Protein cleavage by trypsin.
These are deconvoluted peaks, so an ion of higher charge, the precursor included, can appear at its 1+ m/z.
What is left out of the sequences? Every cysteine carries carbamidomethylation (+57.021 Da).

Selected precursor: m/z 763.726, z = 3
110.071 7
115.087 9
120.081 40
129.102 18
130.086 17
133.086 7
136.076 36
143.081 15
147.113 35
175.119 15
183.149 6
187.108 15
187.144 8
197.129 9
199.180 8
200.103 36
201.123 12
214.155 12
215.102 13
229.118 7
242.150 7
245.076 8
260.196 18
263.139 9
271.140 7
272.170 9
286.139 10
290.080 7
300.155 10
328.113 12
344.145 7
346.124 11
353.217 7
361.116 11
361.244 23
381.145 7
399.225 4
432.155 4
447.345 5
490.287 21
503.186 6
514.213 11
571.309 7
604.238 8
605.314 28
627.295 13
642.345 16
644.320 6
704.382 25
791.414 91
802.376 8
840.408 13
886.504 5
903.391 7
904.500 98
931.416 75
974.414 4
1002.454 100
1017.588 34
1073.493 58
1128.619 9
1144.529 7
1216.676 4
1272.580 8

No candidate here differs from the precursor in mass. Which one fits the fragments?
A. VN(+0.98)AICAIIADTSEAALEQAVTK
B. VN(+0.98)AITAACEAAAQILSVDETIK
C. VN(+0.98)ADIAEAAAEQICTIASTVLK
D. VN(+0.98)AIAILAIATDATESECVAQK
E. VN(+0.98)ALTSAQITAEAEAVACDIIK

Answer B: VN(+0.98)AITAACEAAAQILSVDETIK.

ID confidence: almost certain, 98%
Fragment ions:
* 115.087 = internal AA-CO
* 129.102 = y1-H2O
* 130.086 = y1-NH3
* 143.081 = internal AA
* 147.113 = y1
* 187.108 = a2
* 200.103 = internal AQ
* 201.123 = internal LS
* 214.155 = internal QI-CO
* 215.102 = b2
* 242.150 = internal QI
* 245.076 = internal DE
* 260.196 = y2
* 271.140 = internal AAQ
* 286.139 = b3
* 290.080 = internal CE
* 300.155 = internal N(+0.98)AI
* 328.113 = internal DET-H2O
* 344.145 = internal VDE
* 346.124 = internal DET
* 361.116 = internal ACE
* 361.244 = y3
* 399.225 = b4
* 432.155 = internal AACE
* 490.287 = y4
* 571.309 = b6
* 605.314 = y5
* 642.345 = b7
* 704.382 = y6
* 791.414 = y7
* 802.376 = b8
* 904.500 = y8
* 931.416 = b9
* 1002.454 = b10
* 1017.588 = y9
* 1073.493 = b11
* 1128.619 = y10-NH3
* 1144.529 = b12
* 1216.676 = y11
* 1272.580 = b13